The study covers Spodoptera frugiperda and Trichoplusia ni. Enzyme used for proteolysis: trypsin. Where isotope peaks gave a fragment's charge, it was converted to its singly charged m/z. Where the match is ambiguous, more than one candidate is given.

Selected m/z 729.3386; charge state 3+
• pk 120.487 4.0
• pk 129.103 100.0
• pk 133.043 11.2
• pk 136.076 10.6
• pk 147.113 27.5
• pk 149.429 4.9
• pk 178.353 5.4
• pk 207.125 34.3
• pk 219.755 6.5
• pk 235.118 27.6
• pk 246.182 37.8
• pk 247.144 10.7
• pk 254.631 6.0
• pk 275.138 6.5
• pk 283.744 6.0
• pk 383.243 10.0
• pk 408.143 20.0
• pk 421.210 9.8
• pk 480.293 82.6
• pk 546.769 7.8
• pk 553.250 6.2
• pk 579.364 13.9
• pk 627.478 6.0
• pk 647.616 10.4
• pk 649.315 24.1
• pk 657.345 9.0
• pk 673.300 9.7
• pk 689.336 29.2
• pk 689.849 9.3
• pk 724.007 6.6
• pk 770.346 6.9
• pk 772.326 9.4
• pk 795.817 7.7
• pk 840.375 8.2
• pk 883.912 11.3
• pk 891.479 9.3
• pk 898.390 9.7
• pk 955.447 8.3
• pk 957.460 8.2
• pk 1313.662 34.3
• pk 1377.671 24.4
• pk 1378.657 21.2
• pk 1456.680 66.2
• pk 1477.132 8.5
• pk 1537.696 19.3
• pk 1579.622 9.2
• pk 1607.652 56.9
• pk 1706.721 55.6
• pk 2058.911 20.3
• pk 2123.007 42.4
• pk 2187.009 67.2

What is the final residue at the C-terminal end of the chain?
It is lysine (K).

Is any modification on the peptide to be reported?
Yes. Present: carbamidomethylation on C6 and oxidation on M12.

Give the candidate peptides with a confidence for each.
1. KYEDIC[+57.0215]PSTHNM[+15.9949]DVPHVK, 0.99

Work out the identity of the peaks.
129.103: y1-H2O
133.043: imm(C(cam))
136.076: imm(Y)
147.113: y1
207.125: int(PH-CO)
235.118: int(PH)
246.182: y2
275.138: b2-NH3
383.243: y3
408.143: int(YED)
421.210: b3
480.293: y4
546.769: y9^2
579.364: y5
649.315: b5
673.300: b11^2
689.336: y12^2
795.817: b13-NH3^2
1313.662: y12-CH4SO
1377.671: y12
1537.696: y13
1607.652: b13
1706.721: b14

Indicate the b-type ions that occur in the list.
b3, b5, b11, b13 and b14.

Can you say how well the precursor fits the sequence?
From the calculated m/z, 729.3384, an error of +0.3 ppm follows.